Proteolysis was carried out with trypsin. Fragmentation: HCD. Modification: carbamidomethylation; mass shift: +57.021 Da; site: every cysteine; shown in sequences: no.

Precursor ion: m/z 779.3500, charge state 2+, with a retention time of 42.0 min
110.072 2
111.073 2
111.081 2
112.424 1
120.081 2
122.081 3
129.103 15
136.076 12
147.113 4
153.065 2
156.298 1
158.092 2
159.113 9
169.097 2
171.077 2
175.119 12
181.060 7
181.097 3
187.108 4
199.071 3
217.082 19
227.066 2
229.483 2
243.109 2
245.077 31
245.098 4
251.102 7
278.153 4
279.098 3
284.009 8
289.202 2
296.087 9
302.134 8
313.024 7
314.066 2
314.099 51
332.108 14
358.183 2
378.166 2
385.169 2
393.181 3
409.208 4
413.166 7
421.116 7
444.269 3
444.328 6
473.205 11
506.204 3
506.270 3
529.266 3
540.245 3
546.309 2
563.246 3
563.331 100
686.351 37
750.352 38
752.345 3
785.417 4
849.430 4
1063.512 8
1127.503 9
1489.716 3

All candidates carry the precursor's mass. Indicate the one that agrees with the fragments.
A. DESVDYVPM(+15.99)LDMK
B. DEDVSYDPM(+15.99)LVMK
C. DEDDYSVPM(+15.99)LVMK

Best fit: A
A count of matched b and y ions gives 7 for A, 4 for B and 3 for C.

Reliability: 0.90
Peak assignments:
y1-H2O: 129.103
imm Y: 136.076
y1: 147.113
a2: 217.082
b2-H2O: 227.066
b2: 245.077
y2: 278.153
internal SVD: 302.134
b3-H2O: 314.099
b3: 332.108
internal VDY: 378.166
y3: 393.181
b4-H2O: 413.166
internal PM(+15.99)LD: 473.205
y6-CH4SO: 686.351
y6: 750.352
y7-CH4SO: 785.417
y9-CH4SO: 1063.512
y9: 1127.503